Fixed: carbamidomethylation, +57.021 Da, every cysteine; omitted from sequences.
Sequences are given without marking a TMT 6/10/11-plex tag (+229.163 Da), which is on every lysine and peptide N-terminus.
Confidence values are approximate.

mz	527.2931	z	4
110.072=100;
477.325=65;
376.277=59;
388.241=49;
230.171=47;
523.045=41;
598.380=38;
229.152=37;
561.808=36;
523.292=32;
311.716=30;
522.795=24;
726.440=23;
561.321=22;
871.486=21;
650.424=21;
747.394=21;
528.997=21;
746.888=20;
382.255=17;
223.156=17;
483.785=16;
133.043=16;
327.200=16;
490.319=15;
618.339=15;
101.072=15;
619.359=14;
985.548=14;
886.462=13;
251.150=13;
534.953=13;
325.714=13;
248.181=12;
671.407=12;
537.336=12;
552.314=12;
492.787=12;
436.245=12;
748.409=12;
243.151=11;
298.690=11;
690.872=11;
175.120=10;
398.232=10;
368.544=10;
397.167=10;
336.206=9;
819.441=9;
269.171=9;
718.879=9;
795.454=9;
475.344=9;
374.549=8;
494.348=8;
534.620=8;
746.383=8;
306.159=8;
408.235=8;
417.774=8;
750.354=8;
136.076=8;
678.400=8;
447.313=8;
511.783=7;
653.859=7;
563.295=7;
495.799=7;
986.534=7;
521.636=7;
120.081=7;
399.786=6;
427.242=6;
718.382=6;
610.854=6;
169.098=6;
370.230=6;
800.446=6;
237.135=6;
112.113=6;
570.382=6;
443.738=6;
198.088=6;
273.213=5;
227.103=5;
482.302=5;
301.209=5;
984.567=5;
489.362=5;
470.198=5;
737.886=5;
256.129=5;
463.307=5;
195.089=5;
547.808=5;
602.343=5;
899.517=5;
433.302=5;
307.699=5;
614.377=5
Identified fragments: 376.277 (y1 +K) | 477.325 (y2 +T) | 614.377 (y3 +H) | 307.699 (y3++) | 671.407 (y4 +G) | 336.206 (y4++) | 800.446 (y5 +E) | 871.486 (y6 +A) | 436.245 (y6++) | 984.567 (y7 +I) | 492.787 (y7++) | 561.321 (y8++ +H) | 374.549 (y8+++) | 610.854 (y9++ +V) | 690.872 (y10++ +C) | 301.209 (b1 +A) | 388.241 (b2 +S) | 598.380 (b4 +PL) | 726.440 (b5 +Q) | 886.462 (b6 +C) | 985.548 (b7 +V) | 561.808 (b8++ +H) | 618.339 (b9++ +I) | 653.859 (b10++ +A) | 718.382 (b11++ +E) | 746.888 (b12++ +G) | 298.690 (y3-H2O++) | 327.200 (y4-H2O++) | 427.242 (y6-H2O++) | 483.785 (y7-H2O++) | 552.314 (y8-H2O++) | 602.343 (y9-NH3++) | 746.383 (y11-NH3++) | 370.230 (b2-H2O) | 737.886 (b12-H2O++) | 273.213 (a1) | 570.382 (a4) | 522.795 (parent-H2O++++) | 523.045 (parent-NH3++++) | 195.089 (internal GH) | 223.156 (internal HI-CO) | 237.135 (internal VH) | 251.150 (internal HI) | 397.167 (internal CVH) | 101.072 (immonium Q) | 110.072 (immonium H) | 133.043 (immonium C(cam)) | 230.171 (cleaved tag) | 523.292 (parent-NH3++++ iso1) | 718.879 (b11++ iso1) | 747.394 (b12++ iso1)
Possible peptides:
* ASPLQCVHIAEGHTK (confidence 0.99)
PTMs: only the fixed ones; Bonds covered: 13 of 14; Protein's organism: Mus musculus; Observed mass: 2105.143 Da; Residues the ladder does not order: P3-L4

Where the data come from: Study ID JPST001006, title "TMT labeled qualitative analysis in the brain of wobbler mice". The specimen is from Mus musculus. Brain proteins digested, TMT-labelled, pooled, high-pH reversed-phase fractionated; LC-MS/MS on Q Exactive. Sample details: material: brain; tmt mix: wobbler and wild type; fraction: 12. Cleaved with trypsin. The experiment used Q Exactive as its mass spectrometer.